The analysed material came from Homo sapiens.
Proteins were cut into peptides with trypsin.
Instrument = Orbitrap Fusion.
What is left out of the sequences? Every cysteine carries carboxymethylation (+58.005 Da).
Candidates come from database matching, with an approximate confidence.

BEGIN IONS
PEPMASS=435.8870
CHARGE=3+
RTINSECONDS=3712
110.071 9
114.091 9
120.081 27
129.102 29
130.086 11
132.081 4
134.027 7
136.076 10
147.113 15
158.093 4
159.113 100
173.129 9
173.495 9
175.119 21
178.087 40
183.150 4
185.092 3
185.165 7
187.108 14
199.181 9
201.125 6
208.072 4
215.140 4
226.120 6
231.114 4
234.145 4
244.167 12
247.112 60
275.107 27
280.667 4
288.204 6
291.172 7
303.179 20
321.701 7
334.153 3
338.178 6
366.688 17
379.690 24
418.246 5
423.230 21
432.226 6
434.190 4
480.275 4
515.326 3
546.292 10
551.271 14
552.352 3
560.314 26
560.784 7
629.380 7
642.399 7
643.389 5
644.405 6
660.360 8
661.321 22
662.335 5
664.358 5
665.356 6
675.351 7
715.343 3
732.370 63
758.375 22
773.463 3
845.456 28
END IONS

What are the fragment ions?
175.119 -> y1; 303.179 -> y2; 432.226 -> y3; 560.314 -> y4; 280.667 -> y4 2+; 675.351 -> y5; 338.178 -> y5 2+; 732.370 -> y6; 366.688 -> y6 2+; 845.456 -> y7; 423.230 -> y7 2+; 187.108 -> b2; 158.093 -> y1-NH3; 715.343 -> y6-NH3; 551.271 -> y9-H2O 2+; 159.113 -> a2; 247.112 -> internal-CL-CO; 275.107 -> internal-CL

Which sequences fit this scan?
SVCLIGDKEQR
Estimated probability: 0.99

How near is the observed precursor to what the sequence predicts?
From the calculated m/z, 435.8871, an error of -0.2 ppm follows.

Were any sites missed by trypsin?
1, located after K8.

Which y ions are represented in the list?
y1, y2, y3, y4, y5, y6 and y7.